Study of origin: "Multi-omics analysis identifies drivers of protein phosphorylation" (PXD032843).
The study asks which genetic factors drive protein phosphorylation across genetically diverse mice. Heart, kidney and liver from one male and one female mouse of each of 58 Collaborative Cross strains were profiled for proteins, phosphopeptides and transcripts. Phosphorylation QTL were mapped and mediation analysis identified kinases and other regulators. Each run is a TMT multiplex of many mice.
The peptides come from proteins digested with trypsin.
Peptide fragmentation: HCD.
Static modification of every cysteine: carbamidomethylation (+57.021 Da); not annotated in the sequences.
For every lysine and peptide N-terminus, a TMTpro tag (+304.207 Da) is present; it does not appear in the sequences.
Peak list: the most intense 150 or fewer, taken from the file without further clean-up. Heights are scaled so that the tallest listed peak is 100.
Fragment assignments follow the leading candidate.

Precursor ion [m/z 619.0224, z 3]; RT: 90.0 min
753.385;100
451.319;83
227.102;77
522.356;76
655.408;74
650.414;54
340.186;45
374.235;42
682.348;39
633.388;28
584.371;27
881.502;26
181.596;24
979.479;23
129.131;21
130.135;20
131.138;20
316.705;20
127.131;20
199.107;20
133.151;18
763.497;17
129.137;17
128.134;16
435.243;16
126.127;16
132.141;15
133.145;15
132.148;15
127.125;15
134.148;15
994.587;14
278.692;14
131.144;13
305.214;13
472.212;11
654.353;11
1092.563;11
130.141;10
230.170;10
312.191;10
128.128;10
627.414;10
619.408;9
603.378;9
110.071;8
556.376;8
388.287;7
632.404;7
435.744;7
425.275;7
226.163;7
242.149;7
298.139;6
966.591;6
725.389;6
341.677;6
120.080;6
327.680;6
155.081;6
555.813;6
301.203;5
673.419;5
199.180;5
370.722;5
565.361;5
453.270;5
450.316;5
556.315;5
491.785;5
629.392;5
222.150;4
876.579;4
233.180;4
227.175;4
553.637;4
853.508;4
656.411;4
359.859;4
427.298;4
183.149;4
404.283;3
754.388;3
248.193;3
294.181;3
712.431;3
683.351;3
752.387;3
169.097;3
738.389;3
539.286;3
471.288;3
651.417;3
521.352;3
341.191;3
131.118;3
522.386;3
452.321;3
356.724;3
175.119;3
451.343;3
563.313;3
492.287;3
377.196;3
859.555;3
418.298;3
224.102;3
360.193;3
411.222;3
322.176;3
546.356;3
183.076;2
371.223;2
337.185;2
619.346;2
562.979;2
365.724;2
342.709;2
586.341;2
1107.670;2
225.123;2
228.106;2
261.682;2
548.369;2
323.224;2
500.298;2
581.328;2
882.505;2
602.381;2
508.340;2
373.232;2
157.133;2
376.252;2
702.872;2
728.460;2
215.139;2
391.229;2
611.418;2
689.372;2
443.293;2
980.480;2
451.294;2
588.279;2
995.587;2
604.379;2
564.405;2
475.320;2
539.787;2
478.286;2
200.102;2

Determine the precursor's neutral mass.
1854.045 Da, found by subtracting 1.00728 from the m/z and multiplying the difference by 3.

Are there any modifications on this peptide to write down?
Affirmative: phosphorylation on S1.

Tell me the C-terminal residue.
Lysine, i.e. K.

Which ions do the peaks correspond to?
451.32	y1+ +K
226.16	y1++
522.36	y2+ +A
261.68	y2++
650.41	y3+ +Q
763.50	y4+ +I
876.58	y5+ +L
472.21	b1+ +S[Phospho]
682.35	b3+ +PL
753.39	b4+ +A
979.48	b6+ +PE
1092.56	b7+ +L
632.40	y3-H2O+
633.39	y3-NH3+
859.56	y5-NH3+
471.29	b2-H3PO4+
584.37	b3-H3PO4+
655.41	b4-H3PO4+
881.50	b6-H3PO4+
994.59	b7-H3PO4+
1107.67	b8-H3PO4+
654.35	a3+
725.39	a4+
169.10	int(AP)
199.11	int(PE-CO)
199.18	int(LI-CO)
200.10	int(QA)
227.10	int(PE)
227.18	int(LI)
242.15	int(IQ)
298.14	int(APE)
322.18	int(PEL-H2O)
340.19	int(PEL)
411.22	int(LAPE)
453.27	int(PELI)
581.33	int(PELIQ)
305.21	cleaved tag
126.13	reporter ion
127.13	reporter ion
127.13	reporter ion
128.13	reporter ion
128.13	reporter ion
129.13	reporter ion
129.14	reporter ion
130.14	reporter ion
130.14	reporter ion
131.14	reporter ion
131.14	reporter ion
132.14	reporter ion
132.15	reporter ion
133.15	reporter ion
133.15	reporter ion
134.15	reporter ion
228.11	int(PE) isotope
341.19	int(PEL) isotope
452.32	y1+ isotope
651.42	y3+ isotope
656.41	b4-H3PO4+ isotope
683.35	b3+ isotope
754.39	b4+ isotope
882.51	b6-H3PO4+ isotope
980.48	b6+ isotope
995.59	b7-H3PO4+ isotope

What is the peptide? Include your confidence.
{"S[Phospho]PLAPELIQAK": "firm, 99%"}

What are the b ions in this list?
b1, b3, b4, b6 and b7.

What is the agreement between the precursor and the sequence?
That is an error of -3.2 ppm, since the calculated m/z is 619.0244.

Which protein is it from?
PHD finger protein 20-like protein 1 (Phf20l1, Q8CCJ9), residues 368 to 378.